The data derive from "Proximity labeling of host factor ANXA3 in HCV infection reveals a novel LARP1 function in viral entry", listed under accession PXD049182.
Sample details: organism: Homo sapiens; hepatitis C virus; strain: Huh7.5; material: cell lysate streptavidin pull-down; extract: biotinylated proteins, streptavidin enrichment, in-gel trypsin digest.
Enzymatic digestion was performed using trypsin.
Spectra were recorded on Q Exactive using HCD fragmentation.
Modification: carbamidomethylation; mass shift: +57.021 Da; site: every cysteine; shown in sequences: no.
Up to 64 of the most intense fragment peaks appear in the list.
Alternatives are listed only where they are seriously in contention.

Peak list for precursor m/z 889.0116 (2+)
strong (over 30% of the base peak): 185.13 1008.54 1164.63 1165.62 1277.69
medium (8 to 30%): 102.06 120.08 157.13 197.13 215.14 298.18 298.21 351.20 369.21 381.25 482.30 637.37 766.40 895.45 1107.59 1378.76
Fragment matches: y6 at 637.37, y7 at 766.40, y8 at 895.45, y9 at 1008.54, y10 at 1107.59, y11 at 1164.63, y12 at 1277.69, y13 at 1378.76, b2 at 185.13, b3 at 298.21, b4-H2O at 381.25, b5-H2O at 482.30, a2 at 157.13, int LT-H2O at 197.13, int LT at 215.14, Imm-E at 102.06
Call: AILTTIGVLEEPLGNAR(+10), near certain
PTMs: a heavy SILAC label on R17; Calculated mass: 1776.0021 Da; Precursor error: +3.7 ppm; Share of listed intensity explained: 85%; Bond coverage: 10 of 16; Order not fixed by the main ion series: A1-I2, P12-R17